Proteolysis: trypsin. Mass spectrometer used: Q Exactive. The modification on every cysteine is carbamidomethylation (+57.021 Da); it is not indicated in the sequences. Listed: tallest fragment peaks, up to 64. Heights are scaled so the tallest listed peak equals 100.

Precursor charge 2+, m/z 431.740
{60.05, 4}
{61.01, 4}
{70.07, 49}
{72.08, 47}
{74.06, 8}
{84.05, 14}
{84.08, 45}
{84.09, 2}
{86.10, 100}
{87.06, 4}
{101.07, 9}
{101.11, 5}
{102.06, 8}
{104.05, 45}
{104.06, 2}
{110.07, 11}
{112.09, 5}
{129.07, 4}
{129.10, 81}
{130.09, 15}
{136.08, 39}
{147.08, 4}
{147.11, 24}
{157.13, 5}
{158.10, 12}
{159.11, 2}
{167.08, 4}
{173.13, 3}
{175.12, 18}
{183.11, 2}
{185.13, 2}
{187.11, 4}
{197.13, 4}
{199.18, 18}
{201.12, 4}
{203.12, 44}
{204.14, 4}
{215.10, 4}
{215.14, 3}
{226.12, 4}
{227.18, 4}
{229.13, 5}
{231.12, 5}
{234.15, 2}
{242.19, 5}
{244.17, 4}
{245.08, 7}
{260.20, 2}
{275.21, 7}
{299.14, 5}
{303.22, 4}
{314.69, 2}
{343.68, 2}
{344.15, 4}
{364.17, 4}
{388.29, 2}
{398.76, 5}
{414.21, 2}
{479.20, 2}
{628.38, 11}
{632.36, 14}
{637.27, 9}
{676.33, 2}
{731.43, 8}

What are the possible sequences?
MVDELKK (95%)

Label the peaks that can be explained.
147.11 y1+
275.21 y2+
388.29 y3+
632.36 y5+
731.43 y6+
231.12 b2+
129.10 y1-H2O+
130.09 y1-NH3+
203.12 a2+
344.15 internal VDE
72.08 imm. V
84.05 imm. E-H2O
84.08 imm. K-NH3
86.10 imm. L/I
101.11 imm. K
102.06 imm. E
104.05 imm. M

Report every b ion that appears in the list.
b2.